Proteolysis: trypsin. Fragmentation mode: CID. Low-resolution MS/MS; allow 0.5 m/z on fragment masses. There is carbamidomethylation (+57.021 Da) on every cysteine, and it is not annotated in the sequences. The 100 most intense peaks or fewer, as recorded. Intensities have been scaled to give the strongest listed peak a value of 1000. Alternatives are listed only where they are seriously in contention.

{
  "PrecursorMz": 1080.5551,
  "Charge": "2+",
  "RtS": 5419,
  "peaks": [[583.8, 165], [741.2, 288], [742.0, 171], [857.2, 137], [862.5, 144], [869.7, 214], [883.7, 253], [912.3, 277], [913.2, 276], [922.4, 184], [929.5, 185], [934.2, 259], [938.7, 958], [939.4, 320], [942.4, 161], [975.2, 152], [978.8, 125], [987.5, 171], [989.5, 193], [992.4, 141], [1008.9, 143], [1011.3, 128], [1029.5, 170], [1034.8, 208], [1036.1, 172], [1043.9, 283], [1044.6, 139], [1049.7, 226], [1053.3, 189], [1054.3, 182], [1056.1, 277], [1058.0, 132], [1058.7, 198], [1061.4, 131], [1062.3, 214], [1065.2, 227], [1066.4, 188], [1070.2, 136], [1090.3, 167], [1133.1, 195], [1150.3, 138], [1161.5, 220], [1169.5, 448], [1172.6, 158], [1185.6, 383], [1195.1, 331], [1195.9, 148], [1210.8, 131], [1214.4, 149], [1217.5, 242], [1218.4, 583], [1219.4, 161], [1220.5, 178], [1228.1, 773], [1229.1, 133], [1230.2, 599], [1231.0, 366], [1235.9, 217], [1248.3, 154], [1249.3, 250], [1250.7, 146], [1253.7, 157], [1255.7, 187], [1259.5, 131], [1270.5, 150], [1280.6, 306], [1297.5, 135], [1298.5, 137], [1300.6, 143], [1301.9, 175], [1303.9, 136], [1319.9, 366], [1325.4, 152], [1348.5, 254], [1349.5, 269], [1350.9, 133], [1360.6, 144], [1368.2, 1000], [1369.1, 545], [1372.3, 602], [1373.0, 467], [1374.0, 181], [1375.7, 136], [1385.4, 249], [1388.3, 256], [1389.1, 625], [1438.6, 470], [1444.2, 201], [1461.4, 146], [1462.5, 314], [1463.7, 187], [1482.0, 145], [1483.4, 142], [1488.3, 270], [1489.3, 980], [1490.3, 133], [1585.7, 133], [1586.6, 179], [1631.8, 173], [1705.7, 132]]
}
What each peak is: 938.7 (y18 2+); 1218.4 (y12); 1438.6 (b15-H2O); 1185.6 (b12); 1462.5 (y14); 1280.6 (b13-H2O); 1349.5 (y13); 1161.5 (y11); 1463.7 (y14 M+1); 1090.3 (y10); 1219.4 (y12 M+1); 942.4 (b9); 975.2 (y9); 862.5 (y8); 1298.5 (b13); 1585.7 (b16)
Likeliest peptide: LGIPMSVLMGAN(deam)IASEVAEEK, about even, 60%
Observed mass: 2159.096 Da